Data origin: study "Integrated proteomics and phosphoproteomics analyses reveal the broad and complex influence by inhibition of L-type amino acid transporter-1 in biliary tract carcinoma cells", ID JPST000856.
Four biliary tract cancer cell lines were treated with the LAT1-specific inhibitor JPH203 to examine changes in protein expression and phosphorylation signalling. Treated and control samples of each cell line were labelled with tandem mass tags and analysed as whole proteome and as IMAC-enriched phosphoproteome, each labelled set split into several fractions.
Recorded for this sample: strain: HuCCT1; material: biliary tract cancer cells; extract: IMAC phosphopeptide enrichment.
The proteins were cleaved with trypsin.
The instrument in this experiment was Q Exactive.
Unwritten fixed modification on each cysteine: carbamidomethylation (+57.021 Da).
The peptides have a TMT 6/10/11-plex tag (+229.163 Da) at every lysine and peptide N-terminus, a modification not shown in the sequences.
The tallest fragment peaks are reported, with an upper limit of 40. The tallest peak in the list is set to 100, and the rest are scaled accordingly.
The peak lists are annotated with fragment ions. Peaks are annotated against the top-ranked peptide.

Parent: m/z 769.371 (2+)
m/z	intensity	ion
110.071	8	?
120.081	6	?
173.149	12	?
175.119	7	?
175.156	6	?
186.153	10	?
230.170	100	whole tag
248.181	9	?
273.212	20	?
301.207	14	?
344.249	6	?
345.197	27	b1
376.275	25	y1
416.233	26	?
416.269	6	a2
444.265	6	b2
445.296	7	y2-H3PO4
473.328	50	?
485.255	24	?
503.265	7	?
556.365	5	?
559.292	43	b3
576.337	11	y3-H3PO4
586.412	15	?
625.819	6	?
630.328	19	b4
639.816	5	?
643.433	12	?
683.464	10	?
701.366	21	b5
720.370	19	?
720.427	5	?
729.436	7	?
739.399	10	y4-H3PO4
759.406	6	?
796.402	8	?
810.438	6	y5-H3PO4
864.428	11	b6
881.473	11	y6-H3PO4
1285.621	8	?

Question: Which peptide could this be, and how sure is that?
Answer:
* DVDAAYMS(ph)K | confident, 99%

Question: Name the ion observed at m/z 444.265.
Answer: The ion observed at m/z 444.265 is b2. It represents the first 2 residues (DV), charge 1+.

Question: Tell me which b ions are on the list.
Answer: b1, b2, b3, b4, b5 and b6.